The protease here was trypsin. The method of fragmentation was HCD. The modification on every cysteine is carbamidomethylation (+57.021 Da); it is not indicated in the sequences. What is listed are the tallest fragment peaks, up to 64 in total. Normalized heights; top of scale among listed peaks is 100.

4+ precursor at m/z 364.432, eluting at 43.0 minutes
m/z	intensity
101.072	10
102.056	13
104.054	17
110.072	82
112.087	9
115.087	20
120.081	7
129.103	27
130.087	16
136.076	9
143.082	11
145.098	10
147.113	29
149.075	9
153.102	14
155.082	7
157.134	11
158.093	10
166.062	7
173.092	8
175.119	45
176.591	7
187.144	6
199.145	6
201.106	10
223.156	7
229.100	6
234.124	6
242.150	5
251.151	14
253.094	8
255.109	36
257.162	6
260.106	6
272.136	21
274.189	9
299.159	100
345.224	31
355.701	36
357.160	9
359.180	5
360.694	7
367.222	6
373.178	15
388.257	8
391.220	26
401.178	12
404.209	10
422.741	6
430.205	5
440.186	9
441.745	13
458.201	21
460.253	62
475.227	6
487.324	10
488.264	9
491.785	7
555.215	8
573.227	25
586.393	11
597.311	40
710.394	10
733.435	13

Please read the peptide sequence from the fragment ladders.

In neutral form, the 4+ precursor at m/z 364.432 has a mass of 1453.699 Da.

y series | from C-terminus | start H2O + H+ (19.018):
y1 175.119: +156.101 = R
y2 274.189: +99.070 = V
y3 345.224: +71.035 = A
y4 460.253: +115.029 = D
y5 597.311: +137.058 = H
y6 710.394: +113.083 = L/I
Whole peptide (MH+) minus the last y ion: 744.31 = an unassigned stretch

b ions in order from the N-terminus, measured from a proton (1.007):
b2 272.136: +271.129 = a mass that would fit D + R
b3 401.178: +129.042 = E
b4 458.201: +57.023 = G
b5 573.227: +115.026 = D

From b 573.227, y 710.394 and the neutral mass: 172.09 = a mass that would fit A + T

What the steps support is [271.129 Da]EGD[172.09 Da]LHDAVR; they leave the rest open. Read L as L or I.

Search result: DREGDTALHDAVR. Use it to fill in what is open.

271.129 = DR (calculated 271.128)
172.09 = TA (calculated 172.085)
Whole peptide: calculated 1453.691 Da, measured 1453.699.

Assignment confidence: 0.99
Peak annotations: 299.16 y5²⁺, 110.07 imm H, 460.25 y4, 175.12 y1, 597.31 y5, 355.70 y6²⁺, 255.11 b2-NH3, 345.22 y3, 391.22 y7²⁺, 573.23 b5, 458.20 b4, 272.14 b2, 251.15 int. LH, 102.06 imm E, 441.75 y8²⁺, 401.18 b3, 710.39 y6, 145.10 int. TA-CO, 158.09 y1-NH3, 274.19 y2, 440.19 b4-H2O, 112.09 imm R-NH3, 253.09 int. HD, 173.09 int. TA, 555.22 b5-H2O, 155.08 int. TA-H2O, 223.16 int. LH-CO, 257.16 y2-NH3, 430.21 a4